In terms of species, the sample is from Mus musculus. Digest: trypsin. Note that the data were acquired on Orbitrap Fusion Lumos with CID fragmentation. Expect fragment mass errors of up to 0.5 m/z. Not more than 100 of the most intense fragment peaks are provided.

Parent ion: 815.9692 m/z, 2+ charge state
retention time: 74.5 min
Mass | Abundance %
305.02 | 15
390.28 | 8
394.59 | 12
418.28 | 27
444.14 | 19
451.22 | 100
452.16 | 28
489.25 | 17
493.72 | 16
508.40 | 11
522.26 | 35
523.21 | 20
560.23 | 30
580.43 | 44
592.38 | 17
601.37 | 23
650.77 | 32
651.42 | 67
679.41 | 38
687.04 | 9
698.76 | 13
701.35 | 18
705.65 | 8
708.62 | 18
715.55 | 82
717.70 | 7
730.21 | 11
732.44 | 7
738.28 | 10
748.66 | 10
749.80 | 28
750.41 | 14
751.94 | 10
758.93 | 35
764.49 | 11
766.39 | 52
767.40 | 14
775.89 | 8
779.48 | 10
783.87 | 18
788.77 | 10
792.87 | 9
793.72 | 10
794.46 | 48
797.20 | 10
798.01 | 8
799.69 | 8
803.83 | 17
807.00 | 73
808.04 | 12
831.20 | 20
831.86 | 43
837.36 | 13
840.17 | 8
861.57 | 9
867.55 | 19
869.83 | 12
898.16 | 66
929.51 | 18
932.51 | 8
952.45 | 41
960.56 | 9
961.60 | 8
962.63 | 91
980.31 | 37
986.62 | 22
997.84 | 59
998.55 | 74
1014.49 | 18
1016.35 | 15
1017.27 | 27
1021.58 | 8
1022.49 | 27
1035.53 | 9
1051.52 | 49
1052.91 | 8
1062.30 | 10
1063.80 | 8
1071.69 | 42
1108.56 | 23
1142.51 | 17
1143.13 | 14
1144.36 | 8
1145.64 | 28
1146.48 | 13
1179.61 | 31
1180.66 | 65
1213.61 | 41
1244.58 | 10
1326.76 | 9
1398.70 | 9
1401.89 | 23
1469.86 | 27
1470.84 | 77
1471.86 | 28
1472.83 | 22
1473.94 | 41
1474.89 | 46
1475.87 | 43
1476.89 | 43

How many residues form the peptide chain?
10 amino acid residues.

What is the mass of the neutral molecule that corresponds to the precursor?
1629.924 Da. Working: subtract the proton mass 1.00728 from the m/z, then multiply by 2.

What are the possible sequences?
[+304.2071]-LAAGGYDVEK[+304.2071]
Match confidence: 0.99

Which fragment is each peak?
- a1, 390.28
- b1, 418.28
- y1, 451.22
- y1 iso1, 452.16
- b2, 489.25
- b3, 560.23
- y2, 580.43
- y3, 679.41
- y4, 794.46
- parent-H2O²⁺, 807.00
- b6, 837.36
- b7, 952.45
- y6, 1014.49
- b8, 1051.52
- y7, 1071.69
- y8, 1142.51
- b9, 1180.66
- y9, 1213.61